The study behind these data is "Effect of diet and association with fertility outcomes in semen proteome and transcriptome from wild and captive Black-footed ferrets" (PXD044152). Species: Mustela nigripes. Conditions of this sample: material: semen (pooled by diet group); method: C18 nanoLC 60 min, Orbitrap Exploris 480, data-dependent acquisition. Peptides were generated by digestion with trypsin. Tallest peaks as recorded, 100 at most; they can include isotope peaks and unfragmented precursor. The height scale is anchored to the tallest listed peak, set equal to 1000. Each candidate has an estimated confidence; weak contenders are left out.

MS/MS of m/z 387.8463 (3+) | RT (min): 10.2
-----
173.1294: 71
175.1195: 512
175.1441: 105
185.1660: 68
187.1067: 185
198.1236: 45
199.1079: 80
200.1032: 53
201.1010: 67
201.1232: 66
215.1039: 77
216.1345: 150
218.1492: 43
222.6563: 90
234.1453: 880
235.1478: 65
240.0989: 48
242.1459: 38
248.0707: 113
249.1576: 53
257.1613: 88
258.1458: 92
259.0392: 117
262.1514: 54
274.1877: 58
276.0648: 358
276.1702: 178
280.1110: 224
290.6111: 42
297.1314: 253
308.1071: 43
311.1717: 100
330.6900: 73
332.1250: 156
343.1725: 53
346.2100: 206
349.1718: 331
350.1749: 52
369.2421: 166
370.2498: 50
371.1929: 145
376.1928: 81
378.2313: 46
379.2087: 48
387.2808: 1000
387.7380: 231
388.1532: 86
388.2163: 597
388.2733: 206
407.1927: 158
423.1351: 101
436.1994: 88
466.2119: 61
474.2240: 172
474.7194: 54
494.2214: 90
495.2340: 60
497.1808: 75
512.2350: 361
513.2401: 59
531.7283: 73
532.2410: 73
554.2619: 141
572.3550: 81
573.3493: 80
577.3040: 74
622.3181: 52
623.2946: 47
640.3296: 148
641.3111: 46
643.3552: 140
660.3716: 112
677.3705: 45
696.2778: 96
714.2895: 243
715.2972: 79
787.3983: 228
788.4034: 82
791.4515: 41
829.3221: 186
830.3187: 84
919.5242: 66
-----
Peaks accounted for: 187.1067 -> a2, 215.1039 -> b2, 216.1345 -> y2-18, 234.1453 -> y2, 235.1478 -> y2 iso1, 349.1718 -> y3, 350.1749 -> y3 iso1, 407.1927 -> internal KYN[Deamidated], 423.1351 -> internal DC[Carbamidomethyl]F, 436.1994 -> internal C[Carbamidomethyl]FK, 494.2214 -> y4-18, 512.2350 -> y4, 513.2401 -> y4 iso1, 531.7283 -> y8^2, 554.2619 -> internal FKYN[Deamidated], 622.3181 -> y5-18, 640.3296 -> y5, 787.3983 -> y6, 788.4034 -> y6 iso1
Sequence: VDC[Carbamidomethyl]FKYN[Deamidated]SK
Assignment confidence: 0.99
Mods: carbamidomethylation on C3 and deamidation on N7 | Molecular formula: C51H76N12O17S | Theoretical neutral mass: 1160.5172 Da | Matched intensity: 29% | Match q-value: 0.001 | Precursor neutral mass: 1160.517 Da | Order not fixed by the main ion series: S8-K9